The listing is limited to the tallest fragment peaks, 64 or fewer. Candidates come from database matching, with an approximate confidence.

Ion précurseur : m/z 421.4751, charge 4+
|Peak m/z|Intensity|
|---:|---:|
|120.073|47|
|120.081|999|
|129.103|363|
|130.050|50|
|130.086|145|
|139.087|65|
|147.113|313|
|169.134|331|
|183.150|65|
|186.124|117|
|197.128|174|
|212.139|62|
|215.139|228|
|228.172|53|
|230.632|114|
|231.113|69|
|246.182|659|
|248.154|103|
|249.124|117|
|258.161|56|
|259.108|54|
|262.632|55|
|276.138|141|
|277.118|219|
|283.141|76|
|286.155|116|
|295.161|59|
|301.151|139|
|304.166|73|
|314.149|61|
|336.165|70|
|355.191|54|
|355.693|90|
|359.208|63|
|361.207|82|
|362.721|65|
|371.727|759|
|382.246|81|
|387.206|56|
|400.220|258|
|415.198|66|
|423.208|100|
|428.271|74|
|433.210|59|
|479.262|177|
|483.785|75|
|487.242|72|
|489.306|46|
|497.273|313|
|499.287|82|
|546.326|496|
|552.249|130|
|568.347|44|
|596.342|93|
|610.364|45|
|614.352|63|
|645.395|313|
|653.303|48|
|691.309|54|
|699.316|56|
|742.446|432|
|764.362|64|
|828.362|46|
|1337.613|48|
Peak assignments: y1 +K = 147.113; y2 +V = 246.182; y3 +D = 361.207; y4 +K = 489.306; y5 +G = 546.326; y6 +V = 645.395; y7 +P = 742.446; y7++ = 371.727; y7+++ = 248.154; y8++ +L = 428.271; y1-H2O = 129.103; y1-NH3 = 130.086; y2-H2O = 228.172; y7-H2O++ = 362.721; b2-H2O = 258.161; internal-PV-CO = 169.134; internal-GK = 186.124; internal-PV = 197.128; internal-GKD = 301.151; internal-PVGK = 382.246; internal-VGKD = 400.220; internal-PVGKD = 497.273; internal-PVGKDV = 596.342; immonium F = 120.081
Ranked matches:
1) KFDFDGDLPVGKDVK via the M+3 peak | secure
Formula: C77H118N18O24
Calculated mass: 1678.8566 Da

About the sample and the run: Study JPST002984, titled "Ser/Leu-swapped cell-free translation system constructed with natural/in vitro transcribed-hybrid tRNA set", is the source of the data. The sample: organism: none (cell-free translation system, Escherichia coli components); material: cell-free translation products (peptides). Digestion protease: trypsin. Recorded with HCD fragmentation (instrument: Q Exactive).